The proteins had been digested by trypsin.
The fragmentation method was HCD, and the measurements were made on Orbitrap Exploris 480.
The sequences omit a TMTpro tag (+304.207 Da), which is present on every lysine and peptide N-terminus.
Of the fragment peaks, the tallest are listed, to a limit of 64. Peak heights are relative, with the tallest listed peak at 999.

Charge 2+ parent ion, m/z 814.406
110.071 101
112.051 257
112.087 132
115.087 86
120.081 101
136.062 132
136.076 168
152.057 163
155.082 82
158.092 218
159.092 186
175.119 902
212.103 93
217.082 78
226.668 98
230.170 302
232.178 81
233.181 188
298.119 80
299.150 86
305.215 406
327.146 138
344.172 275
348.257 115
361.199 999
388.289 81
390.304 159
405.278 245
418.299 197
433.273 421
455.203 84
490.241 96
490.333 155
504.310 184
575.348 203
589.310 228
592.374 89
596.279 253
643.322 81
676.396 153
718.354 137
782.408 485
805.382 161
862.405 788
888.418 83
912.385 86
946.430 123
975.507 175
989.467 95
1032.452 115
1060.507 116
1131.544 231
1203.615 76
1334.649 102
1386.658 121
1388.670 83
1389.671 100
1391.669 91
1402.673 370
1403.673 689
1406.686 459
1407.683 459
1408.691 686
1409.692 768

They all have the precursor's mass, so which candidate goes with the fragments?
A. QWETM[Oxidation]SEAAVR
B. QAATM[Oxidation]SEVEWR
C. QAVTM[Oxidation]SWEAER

B; QAATM[Oxidation]SEVEWR. Count the b and y ions that match: 2 for A, 10 for B and 3 for C.

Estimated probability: 0.99
Fragment matches: 112.087 -> immonium R-NH3, 158.092 -> y1-NH3, 159.092 -> immonium W, 175.119 -> y1, 305.215 -> cleaved tag, 344.172 -> y2-NH3, 361.199 -> y2, 405.278 -> a1, 433.273 -> b1, 490.241 -> y3, 504.310 -> b2, 575.348 -> b3, 589.310 -> y4, 676.396 -> b4, 718.354 -> y5, 782.408 -> p-CH4SO^2, 805.382 -> y6, 888.418 -> y7-CH4SO, 975.507 -> b7-CH4SO, 989.467 -> y8-CH4SO, 1060.507 -> y9-CH4SO, 1131.544 -> y10-CH4SO, 1203.615 -> b9-CH4SO